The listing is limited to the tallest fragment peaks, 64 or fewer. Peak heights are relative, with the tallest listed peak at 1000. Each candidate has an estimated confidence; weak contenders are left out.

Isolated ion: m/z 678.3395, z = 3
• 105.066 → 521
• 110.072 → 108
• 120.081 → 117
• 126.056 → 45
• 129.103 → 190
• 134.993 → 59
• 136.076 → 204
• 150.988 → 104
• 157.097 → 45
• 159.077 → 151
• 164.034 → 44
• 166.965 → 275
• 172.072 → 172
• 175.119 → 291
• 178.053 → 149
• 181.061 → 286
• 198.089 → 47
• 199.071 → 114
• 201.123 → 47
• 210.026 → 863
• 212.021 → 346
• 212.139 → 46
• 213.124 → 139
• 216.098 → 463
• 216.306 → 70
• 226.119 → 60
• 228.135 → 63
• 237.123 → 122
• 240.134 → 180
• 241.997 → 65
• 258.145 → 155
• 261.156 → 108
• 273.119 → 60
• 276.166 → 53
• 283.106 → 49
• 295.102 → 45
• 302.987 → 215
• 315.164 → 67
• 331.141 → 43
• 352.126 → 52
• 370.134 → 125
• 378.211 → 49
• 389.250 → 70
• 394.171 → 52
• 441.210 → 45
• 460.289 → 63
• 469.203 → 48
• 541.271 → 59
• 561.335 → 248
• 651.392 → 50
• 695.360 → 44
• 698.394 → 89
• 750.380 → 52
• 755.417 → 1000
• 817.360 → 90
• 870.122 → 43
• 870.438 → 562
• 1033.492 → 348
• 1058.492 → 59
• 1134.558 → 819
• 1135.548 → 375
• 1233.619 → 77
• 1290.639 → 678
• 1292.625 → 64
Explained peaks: {"y(1) +R": 175.12, "y(2) +T": 276.17, "y(3) +L": 389.25, "y(4) +A": 460.29, "y(5) +T": 561.34, "y(6) +H": 698.39, "y(7) +G": 755.42, "y(7)^2+": 378.21, "y(8) +D": 870.44, "y(10) +TY": 1134.56, "y(11) +V": 1233.62, "y(12) +G": 1290.64, "y(13)^2+ +V": 695.36, "b(2) +SQ": 216.10, "b(3) +G": 273.12, "b(2)-18": 198.09, "b(2)-17": 199.07, "b(4)-17": 370.13, "b(5)-17": 469.20, "internal VG-28": 129.10, "internal VG": 157.10, "internal SA": 159.08, "internal GN": 172.07, "internal VT": 201.12, "internal AVG": 228.14, "internal VSA-18": 240.13, "internal VSA": 258.15, "internal SAVG": 315.16, "immonium H": 110.07, "immonium Y": 136.08}
Possible identities: {"SQGNVSAVGVTYDGHTALTR": "99%"}
PTMs: none | Elemental formula: C85H137N27O31 | Mass error: -0.3 ppm | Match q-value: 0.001 | Peptide ends: one end was not made by the enzyme | Order not shown by the fragments: S1-Q2, N4-A7, T11-Y12

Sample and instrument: Cleaved with trypsin. MS/MS acquired on Q Exactive HF.